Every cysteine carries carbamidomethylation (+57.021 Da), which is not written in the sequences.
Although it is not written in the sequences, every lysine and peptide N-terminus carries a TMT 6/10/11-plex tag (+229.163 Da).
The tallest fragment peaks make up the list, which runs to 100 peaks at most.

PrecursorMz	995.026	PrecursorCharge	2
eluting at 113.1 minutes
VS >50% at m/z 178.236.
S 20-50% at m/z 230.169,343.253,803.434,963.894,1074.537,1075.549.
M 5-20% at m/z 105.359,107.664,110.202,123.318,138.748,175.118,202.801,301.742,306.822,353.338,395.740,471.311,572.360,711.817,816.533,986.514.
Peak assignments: 230.169 -> intact tag, 343.253 -> b1, 803.434 -> y8, 986.514 -> parent-NH3^2, 471.311 -> b2, 572.360 -> b3, 175.118 -> y1
Sequence: LQTVEDGVDAVQTASAR
Certainty: 90%
Modifications: only the fixed ones
Molecular formula: C80[13C]4H142N23[15N]O31
Monoisotopic mass: 1988.0377 Da
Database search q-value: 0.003
Taxon: Felis catus
Order taken from the database: V4-D9, A10-A16

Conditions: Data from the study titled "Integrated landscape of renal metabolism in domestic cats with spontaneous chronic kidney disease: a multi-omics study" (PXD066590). The sample is from Felis catus. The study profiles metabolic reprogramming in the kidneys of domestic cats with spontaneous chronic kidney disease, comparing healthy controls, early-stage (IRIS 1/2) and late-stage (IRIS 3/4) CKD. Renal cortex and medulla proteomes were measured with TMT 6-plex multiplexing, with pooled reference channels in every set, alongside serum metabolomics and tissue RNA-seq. Experimental condition: material: kidney cortex. Enzymatic digestion was performed using trypsin. Instrument used: Orbitrap Fusion Lumos.